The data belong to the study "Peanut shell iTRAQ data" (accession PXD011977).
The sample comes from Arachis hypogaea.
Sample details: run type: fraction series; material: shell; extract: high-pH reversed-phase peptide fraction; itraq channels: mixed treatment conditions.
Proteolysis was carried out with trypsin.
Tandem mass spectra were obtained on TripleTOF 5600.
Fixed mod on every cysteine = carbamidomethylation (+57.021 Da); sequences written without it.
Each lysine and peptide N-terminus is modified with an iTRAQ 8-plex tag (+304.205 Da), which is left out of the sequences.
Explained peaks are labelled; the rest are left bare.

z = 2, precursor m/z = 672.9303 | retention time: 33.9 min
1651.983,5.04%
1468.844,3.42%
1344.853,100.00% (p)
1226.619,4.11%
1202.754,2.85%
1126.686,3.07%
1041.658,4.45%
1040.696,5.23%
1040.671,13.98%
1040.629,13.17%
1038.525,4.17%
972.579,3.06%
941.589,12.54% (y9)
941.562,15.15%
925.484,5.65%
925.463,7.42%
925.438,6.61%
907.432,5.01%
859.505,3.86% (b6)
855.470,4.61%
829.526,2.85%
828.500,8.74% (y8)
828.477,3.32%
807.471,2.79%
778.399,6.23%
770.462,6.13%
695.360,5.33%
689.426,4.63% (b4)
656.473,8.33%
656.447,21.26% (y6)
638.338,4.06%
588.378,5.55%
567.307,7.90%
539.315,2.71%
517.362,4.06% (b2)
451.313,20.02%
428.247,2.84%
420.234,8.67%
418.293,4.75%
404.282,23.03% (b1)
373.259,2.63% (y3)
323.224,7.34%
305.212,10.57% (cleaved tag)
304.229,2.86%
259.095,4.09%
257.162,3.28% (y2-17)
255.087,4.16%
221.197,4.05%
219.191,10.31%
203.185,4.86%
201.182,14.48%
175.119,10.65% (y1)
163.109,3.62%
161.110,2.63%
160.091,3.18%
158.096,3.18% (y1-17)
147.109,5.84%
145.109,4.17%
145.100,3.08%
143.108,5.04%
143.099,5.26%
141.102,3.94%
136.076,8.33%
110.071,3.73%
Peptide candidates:
- VLGDGLLVVR: high
Modifications: only the fixed ones
Formula: C54[13C]7H109N16[15N]O16
Mass error: +1.3 ppm
Cleavages seen: 6 of 9
Measured neutral mass: 1343.846 Da
Order not shown by the fragments: G3-D4, G5-L6